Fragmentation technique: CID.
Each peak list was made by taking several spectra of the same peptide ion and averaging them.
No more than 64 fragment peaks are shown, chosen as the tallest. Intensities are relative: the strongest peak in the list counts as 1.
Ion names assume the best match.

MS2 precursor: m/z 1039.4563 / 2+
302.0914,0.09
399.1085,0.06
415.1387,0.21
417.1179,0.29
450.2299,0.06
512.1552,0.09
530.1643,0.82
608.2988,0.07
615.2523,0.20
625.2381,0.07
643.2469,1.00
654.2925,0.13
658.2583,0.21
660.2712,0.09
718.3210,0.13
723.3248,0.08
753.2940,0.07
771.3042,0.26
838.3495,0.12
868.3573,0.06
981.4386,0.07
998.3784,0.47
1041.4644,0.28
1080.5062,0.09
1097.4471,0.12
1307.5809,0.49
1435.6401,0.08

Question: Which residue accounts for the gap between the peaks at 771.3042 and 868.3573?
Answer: It works out to 97.0531, which fits proline (P) (residue mass 97.0528).

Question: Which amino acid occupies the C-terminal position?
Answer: That is lysine (K).

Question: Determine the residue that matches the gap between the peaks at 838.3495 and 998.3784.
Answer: With a residue mass of 160.0306, cysteine (C) with carbamidomethylation matches the gap of 160.0289.

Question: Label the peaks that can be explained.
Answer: y4 at 450.23; y6 at 608.30; y7 at 723.32; y8 at 838.35; y9 at 998.38; y10 at 1097.45; y12 at 1307.58; y12++ at 654.29; y13 at 1435.64; y13++ at 718.32; b4 at 415.14; b5 at 530.16; b6 at 643.25; b7 at 771.30; b8 at 868.36; b9 at 981.44; b10 at 1080.51; b5-H2O at 512.16; b6-H2O at 625.24; b7-H2O at 753.29; a6 at 615.25; int(DGE) at 302.09; int(DGED) at 417.12

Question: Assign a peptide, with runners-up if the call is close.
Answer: [+42.0106]-ADGEDIQPLVC[+57.0215]DN[+0.9840]GTGM[+15.9949]VK [99%]

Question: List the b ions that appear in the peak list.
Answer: b4, b5, b6, b7, b8, b9 and b10.

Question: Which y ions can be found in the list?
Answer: y4, y6, y7, y8, y9, y10, y12 and y13.

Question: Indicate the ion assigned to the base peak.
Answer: m/z: 643.2469 | Ion: b6 | Description: the first 6 residues (ADGEDI), charge 1+

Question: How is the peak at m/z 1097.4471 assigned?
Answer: m/z 1097.4471: y10, the last 10 residues (VCDNGTGMVK), charge 1+.